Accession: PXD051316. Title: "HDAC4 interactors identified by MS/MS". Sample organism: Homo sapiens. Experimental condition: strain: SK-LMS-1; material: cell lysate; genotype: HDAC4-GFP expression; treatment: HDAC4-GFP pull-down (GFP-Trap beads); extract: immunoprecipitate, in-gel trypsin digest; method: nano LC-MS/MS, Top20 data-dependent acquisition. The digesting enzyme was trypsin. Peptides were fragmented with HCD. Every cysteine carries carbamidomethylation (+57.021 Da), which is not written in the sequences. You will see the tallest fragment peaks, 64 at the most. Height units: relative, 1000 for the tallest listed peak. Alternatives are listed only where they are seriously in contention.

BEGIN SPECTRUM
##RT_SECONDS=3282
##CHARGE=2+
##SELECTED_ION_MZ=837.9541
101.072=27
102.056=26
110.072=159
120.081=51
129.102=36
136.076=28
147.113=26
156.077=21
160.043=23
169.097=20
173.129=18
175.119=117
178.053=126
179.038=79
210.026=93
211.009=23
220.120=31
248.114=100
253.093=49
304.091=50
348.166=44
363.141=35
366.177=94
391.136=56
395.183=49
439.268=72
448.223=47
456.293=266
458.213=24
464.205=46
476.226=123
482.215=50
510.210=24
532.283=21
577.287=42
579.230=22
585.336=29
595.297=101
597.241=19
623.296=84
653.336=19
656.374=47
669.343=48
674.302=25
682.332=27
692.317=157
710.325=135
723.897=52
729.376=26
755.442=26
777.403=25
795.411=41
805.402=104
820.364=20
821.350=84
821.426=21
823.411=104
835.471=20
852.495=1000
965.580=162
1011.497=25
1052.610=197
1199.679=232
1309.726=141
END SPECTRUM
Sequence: no peptide assigned
Observed mass: 1673.894 Da